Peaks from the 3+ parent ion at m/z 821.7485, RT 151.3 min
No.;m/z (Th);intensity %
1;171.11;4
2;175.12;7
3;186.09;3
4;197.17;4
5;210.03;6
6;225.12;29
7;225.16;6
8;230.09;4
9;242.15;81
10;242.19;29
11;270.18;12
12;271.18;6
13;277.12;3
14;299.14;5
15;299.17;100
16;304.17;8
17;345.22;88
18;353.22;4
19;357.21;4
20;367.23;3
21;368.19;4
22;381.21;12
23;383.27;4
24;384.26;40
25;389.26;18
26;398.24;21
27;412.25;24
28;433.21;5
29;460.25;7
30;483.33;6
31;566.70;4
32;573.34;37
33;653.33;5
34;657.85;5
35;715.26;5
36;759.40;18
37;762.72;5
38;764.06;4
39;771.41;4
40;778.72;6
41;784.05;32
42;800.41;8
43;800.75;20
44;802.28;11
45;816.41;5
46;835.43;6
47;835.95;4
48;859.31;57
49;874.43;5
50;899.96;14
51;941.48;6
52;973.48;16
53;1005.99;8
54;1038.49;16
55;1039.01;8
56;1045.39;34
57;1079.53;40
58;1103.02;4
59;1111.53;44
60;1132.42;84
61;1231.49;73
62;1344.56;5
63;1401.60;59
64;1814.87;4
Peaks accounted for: y1 (175.12); y3 (345.22); y4 (460.25); y5 (573.34); y7 (759.40); y8 (874.43); y12^2 (657.85); y14^2 (771.41); y15^2 (835.43); y16^2 (899.96); y19^2 (1111.53); y20^3 (784.05); b2 (242.19); b3 (389.26); y2-17 (271.18); y19-64^2 (1079.53); y19-17^2 (1103.02); b2-17 (225.16); parent-64^3 (800.41); parent-64^3 M+1 (800.75)
Proposed sequence: IKFEM[+15.9949]EQNLRQGVDADIN[+0.9840]GLR (confidence 99%)
Formula: C104H171N31O36S
Calculated mass: 2462.2224 Da
Precursor mass error: +0.5 ppm
Explained intensity: 33%
From protein: Keratin, type I cytoskeletal 9 (KRT9, P35527)
Location: 241-261
Neutral mass: 2462.224 Da
Stretches of unproven order: E4-M5, N8-L9, R10-V13, A15-D16, G19-L20

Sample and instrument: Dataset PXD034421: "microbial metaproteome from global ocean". Sample from Escherichia coli. Experimental condition: material: seawater plankton. The protein sample was treated with trypsin for digestion. Instrument = Q Exactive.